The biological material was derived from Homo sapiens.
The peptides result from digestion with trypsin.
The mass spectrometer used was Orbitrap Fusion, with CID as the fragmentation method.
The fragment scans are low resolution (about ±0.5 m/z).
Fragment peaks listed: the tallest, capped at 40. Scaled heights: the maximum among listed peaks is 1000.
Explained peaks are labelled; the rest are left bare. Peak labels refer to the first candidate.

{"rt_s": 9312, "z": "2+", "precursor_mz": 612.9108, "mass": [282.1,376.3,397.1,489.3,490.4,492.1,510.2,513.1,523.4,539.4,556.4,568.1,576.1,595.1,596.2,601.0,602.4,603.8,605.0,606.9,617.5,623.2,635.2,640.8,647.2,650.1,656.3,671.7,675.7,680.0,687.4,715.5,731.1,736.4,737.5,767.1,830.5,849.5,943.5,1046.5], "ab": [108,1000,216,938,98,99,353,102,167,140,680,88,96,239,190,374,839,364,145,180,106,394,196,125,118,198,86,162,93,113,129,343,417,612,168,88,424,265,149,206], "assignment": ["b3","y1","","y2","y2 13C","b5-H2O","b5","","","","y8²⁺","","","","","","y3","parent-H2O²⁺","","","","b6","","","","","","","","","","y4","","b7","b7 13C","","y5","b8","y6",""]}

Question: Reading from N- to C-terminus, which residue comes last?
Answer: K, lysine.

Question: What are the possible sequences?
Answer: IPALDLLIK[+229.1629] (firm)

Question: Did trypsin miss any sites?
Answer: No.

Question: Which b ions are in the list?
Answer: b3, b5, b6, b7 and b8.

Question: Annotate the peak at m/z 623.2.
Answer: m/z 623.2 is identified as b6, representing the first 6 residues (IPALDL), charge 1+.